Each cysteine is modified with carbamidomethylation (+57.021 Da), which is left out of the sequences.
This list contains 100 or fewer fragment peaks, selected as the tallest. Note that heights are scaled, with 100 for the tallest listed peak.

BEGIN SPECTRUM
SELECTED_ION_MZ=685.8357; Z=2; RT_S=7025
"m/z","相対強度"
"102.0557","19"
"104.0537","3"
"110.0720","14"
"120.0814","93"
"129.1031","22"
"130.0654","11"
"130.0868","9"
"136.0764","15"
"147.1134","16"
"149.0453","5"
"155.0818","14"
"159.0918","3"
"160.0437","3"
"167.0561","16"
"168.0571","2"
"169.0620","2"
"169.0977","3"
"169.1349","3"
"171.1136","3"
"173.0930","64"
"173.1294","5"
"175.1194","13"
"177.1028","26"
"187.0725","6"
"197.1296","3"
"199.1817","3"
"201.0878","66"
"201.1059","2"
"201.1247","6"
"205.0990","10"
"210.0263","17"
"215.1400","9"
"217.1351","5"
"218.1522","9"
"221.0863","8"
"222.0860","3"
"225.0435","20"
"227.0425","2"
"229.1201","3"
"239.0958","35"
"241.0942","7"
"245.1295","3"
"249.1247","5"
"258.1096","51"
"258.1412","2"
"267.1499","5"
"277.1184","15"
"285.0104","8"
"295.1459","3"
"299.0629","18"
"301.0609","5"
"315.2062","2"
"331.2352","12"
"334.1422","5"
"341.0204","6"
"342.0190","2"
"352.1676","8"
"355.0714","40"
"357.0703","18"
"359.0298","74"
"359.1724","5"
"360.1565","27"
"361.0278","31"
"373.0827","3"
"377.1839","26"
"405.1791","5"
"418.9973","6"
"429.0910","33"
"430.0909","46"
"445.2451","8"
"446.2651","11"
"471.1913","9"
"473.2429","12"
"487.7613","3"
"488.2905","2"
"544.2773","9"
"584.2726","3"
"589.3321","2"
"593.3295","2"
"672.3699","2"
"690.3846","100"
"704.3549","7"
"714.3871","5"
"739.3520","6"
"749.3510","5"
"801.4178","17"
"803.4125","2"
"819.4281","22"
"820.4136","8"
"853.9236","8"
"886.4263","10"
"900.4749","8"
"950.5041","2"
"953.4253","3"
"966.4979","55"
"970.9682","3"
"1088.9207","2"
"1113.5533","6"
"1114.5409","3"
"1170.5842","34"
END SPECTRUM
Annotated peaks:
m/z 102.06: imm E
m/z 120.08: imm F
m/z 129.10: y1-18
m/z 130.09: y1-17
m/z 147.11: y1
m/z 169.06: int EG-18
m/z 173.09: a2
m/z 177.10: int GF-28
m/z 187.07: int EG
m/z 201.09: b2
m/z 201.12: y2-17
m/z 205.10: int GF
m/z 217.14: int PF-28
m/z 218.15: y2
m/z 229.12: int DL
m/z 245.13: int PF
m/z 249.12: int FE-28
m/z 258.11: b3
m/z 267.15: int FF-28
m/z 277.12: int FE
m/z 295.15: int FF
m/z 331.24: y3
m/z 334.14: int EGF
m/z 352.17: int GFF
m/z 360.16: int PFD
m/z 377.18: a4
m/z 405.18: b4
m/z 446.27: y4
m/z 473.24: int PFDL
m/z 544.28: int PFDLA
m/z 593.33: y5
m/z 672.37: y6-18
m/z 690.38: y6
m/z 801.42: y7-18
m/z 819.43: y7
m/z 966.50: y8
m/z 1170.58: y10
Candidate: AEGFFEPFDLAK 99%
Modifications: none
Theoretical neutral mass: 1369.6554 Da
Error: +1.0 ppm
Share of listed intensity explained: 56%
Bond coverage: 10 of 11
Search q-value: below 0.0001
Observed mass: 1369.657 Da
Order taken from the database: A1-E2

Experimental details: Enzyme: trypsin. Data acquired on Q Exactive.